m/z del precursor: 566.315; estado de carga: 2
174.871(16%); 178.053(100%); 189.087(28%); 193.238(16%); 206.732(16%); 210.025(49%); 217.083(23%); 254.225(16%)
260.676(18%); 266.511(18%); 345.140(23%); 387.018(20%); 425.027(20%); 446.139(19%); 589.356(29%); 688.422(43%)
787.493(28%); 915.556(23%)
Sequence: SEQVVTDLLK
Certainty: 0.90
Modifications: none | Formula: C49H86N12O18 | Calculated monoisotopic mass: 1130.6183 Da | Intensity explained: 39% | Backbone bonds with an ion: 4 of 9 | Protein's organism: Drosophila melanogaster | Neutral mass: 1130.615 Da | Order taken from the database: S1-E2, T6-K10
Identified fragments: a2 (189.087), b2 (217.083), b3 (345.140), y5 (589.356), y6 (688.422), y7 (787.493), y8 (915.556)

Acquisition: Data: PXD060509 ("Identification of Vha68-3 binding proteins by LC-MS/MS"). The sample is from Drosophila melanogaster. The sample: strain: S2 cell line; material: cells; extract: anti-HA immunoprecipitate, in-gel digest. Protein digestion was performed with trypsin. Tandem mass spectra were obtained on Orbitrap Fusion Lumos. These are deconvoluted peaks, so an ion of higher charge, the precursor included, can appear at its 1+ m/z.